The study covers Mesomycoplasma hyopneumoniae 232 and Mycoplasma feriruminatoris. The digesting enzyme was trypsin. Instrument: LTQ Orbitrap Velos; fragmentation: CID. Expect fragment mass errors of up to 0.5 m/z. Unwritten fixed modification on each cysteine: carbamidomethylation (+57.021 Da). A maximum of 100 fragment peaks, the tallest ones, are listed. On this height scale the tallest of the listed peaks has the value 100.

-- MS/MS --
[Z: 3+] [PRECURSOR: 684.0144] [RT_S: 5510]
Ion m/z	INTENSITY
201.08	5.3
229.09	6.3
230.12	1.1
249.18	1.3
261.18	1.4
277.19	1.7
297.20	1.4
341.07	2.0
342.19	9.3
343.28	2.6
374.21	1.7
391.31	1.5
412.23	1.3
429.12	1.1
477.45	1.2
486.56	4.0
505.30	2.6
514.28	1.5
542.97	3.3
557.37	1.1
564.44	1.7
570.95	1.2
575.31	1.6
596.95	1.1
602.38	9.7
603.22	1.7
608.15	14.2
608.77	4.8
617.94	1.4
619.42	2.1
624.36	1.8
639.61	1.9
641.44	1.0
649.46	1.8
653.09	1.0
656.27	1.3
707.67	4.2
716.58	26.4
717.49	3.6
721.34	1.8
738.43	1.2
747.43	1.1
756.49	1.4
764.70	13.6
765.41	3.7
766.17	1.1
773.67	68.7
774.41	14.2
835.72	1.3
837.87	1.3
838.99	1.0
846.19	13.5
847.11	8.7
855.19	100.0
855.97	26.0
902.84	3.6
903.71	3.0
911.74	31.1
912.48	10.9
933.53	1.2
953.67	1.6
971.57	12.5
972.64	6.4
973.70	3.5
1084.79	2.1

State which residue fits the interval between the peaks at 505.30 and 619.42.
The difference is 114.12, which corresponds to asparagine (N), residue mass 114.04.

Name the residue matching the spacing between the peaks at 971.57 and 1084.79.
The residue matching the gap of 113.22 is leucine or isoleucine (L/I), residue mass 113.08.

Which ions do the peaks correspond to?
971.57 y(8) | 486.56 y(8)^2 | 1084.79 y(9) | 542.97 y(9)^2 | 716.58 y(12)^2 | 855.19 y(14)^2 | 911.74 y(15)^2 | 608.15 y(15)^3 | 229.09 b(2) | 342.19 b(3) | 505.30 b(4) | 619.42 b(5) | 764.70 y(13)-18^2 | 846.19 y(14)-18^2 | 201.08 a(2) | 602.38 b(5)-17 or y(15)-18^3 | 773.67 y(13)^2 or y(6) | 972.64 y(8) isotope

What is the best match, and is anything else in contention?
DLLYNSPYLPTVFDQHK, probability 99%